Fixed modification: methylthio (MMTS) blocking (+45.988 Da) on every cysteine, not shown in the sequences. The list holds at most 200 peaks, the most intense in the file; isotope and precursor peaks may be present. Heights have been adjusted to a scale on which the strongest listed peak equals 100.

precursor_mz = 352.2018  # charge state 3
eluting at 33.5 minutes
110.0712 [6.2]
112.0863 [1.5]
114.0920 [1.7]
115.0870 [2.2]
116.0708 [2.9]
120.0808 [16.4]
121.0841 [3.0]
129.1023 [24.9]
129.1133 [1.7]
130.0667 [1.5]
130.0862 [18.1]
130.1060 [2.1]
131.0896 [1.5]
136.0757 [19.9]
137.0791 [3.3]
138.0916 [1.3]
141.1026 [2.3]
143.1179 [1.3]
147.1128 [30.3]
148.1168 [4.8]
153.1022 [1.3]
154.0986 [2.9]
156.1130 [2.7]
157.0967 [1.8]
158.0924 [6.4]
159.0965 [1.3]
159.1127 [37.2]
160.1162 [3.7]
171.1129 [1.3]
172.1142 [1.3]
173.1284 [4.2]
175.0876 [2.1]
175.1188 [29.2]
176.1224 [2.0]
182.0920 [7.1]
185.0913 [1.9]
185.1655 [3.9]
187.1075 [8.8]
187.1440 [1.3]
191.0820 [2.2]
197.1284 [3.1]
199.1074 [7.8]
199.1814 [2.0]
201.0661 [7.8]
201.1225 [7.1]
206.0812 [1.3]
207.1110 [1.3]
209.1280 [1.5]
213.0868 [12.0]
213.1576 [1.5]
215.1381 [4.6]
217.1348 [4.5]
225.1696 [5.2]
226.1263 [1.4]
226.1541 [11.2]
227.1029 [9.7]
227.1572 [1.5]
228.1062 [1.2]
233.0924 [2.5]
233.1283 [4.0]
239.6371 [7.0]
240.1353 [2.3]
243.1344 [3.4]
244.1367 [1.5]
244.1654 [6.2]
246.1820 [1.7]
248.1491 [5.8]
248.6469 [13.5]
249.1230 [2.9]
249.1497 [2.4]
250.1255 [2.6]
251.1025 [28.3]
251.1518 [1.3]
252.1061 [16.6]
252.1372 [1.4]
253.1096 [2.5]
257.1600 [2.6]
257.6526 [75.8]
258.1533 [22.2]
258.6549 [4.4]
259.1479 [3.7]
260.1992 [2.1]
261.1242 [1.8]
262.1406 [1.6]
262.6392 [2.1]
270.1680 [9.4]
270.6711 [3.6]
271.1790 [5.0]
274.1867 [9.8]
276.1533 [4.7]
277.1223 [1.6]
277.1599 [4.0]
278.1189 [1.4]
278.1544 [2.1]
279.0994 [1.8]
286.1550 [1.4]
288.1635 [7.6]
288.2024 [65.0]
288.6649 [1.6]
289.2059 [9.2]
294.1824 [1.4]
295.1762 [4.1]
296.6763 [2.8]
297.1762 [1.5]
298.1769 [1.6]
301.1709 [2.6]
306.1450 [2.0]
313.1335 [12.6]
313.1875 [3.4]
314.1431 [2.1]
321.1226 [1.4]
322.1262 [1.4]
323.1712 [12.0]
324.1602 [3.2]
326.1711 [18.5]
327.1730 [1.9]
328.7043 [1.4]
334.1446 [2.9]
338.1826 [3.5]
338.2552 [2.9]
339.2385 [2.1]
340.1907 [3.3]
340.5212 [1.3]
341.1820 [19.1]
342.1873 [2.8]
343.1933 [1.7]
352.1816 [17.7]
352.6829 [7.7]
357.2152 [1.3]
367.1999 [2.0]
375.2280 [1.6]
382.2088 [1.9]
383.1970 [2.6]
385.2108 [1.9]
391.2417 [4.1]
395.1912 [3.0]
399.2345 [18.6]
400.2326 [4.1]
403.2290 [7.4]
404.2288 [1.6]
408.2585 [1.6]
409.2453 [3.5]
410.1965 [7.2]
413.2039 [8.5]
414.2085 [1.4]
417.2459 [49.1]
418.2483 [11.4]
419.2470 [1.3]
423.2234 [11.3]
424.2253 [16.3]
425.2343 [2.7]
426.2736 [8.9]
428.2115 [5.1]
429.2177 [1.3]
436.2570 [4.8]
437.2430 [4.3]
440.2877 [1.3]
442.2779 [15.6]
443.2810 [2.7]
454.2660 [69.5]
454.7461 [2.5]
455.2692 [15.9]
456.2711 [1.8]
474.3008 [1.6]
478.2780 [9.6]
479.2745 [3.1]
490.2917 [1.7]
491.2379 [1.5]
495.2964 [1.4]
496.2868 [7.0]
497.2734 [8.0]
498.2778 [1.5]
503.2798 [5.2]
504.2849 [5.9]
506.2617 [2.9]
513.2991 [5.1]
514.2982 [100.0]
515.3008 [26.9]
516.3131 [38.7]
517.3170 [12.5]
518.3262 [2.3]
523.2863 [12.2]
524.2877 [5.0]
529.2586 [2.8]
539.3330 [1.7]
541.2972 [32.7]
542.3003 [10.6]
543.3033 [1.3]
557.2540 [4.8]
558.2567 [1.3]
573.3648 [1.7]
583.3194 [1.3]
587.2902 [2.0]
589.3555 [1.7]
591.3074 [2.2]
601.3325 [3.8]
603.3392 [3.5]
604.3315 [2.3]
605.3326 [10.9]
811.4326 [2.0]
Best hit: KPDLSPELR [0.99]
Mods: none
Elemental formula: C46H79N13O15
Theoretical neutral mass: 1053.5819 Da
Intensity explained: 53%
Backbone bonds with an ion: 7 of 8
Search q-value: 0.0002
Residues the ladder does not order: K1-P2
Marked peaks: 514.2982: y(4), 257.6526: y(4)^2+, 454.2660: b(4), 288.2024: y(2), 417.2459: y(3), 541.2972: b(5), 175.1188: y(1), 515.3008: y(4) M+1, 258.1533: y(4)^2+ M+1, 341.1820: b(3), 399.2345: y(3)-H2O, 326.1711: int PDL, 455.2692: b(4) M+1, 248.6469: y(4)-H2O^2+, 523.2863: b(5)-H2O, 213.0868: int PD, 323.1712: b(3)-H2O, 418.2483: y(3) M+1, 226.1541: b(2), 542.3003: b(5) M+1, 227.1029: int PE, 289.2059: y(2) M+1, 426.2736: a(4), 413.2039: int PDLS, 497.2734: y(4)-NH3, 199.1074: int PE-CO, 201.1225: int LS, 496.2868: y(4)-H2O, 158.0924: y(1)-NH3, 513.2991: a(5), 271.1790: y(2)-NH3, 524.2877: b(5)-H2O M+1, 436.2570: b(4)-H2O, 215.1381: int EL-CO, 258.6549: y(4)^2+ M+2, 437.2430: b(4)-NH3, 173.1284: int LS-CO, 601.3325: y(5), 313.1875: a(3), 243.1344: int EL, 342.1873: b(3) M+1, 301.1709: y(5)^2+, 454.7461: y(8)-H2O^2+, 249.1497: y(4)-H2O^2+ M+1, 262.6392: b(5)-NH3^2+, 811.4326: y(7)-H2O, 176.1224: y(1) M+1, 327.1730: int PDL M+1, 185.0913: int SP, 456.2711: b(4) M+2, 157.0967: int SP-CO, 129.1133: immonium R, 298.1769: int LSP, 112.0863: immonium R-NH3, 498.2778: y(4)-NH3 M+1, 227.1572: b(2) M+1, 209.1280: y(3)^2+, 414.2085: int PDLS M+1, 583.3194: y(5)-H2O, 543.3033: b(5) M+2, 159.0965: y(1)-NH3 M+1, 228.1062: int PE M+1

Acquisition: Source species: Rattus norvegicus. Recorded for this sample: strain: BXH6 recombinant inbred; material: liver; genotype: Tuft1 nonsense mutant. The proteins had been digested by trypsin. The instrument in this experiment was Orbitrap Exploris 480; ions were fragmented by HCD.